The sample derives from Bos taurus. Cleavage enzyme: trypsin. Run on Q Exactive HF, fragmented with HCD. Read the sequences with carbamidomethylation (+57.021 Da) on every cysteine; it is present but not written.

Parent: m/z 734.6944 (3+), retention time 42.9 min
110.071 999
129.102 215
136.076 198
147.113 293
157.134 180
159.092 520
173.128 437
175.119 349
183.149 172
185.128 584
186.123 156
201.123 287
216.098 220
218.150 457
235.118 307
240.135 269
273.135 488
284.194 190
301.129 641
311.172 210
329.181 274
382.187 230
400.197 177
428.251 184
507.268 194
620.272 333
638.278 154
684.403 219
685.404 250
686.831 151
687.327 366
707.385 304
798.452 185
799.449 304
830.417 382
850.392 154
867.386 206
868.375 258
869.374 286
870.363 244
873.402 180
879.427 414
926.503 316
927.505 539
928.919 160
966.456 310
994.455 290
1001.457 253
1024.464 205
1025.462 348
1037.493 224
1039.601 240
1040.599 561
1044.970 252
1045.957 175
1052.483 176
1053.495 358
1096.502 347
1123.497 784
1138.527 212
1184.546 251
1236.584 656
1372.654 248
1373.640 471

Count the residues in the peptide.
The peptide has 18 residues.

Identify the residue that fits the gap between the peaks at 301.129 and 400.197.
Difference 99.068, in line with valine (V) (residue mass 99.068).

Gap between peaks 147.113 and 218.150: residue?
With a residue mass of 71.037, alanine (A) matches the gap of 71.037.

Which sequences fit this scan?
HYVYGPIPHTFEEEWVAK (confidence 99%)

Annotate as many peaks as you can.
110.071 imm H, 129.102 y1-H2O, 136.076 imm Y, 147.113 y1, 159.092 imm W, 201.123 y2-NH3, 218.150 y2, 273.135 a2, 301.129 b2, 382.187 b3-H2O, 400.197 b3, 686.831 y11^2, 830.417 b7, 850.392 b14^2, 873.402 y7-NH3, 1037.493 y8, 1372.654 y11
Another precursor seems to contribute: LSGAQADWHIEDGDSIQFGR (3+), giving 175.119 y1, 329.181 b4, 507.268 y4, 707.385 y6, 879.427 y8, 994.455 y9, 1123.497 y10, 1236.584 y11, 1373.640 y12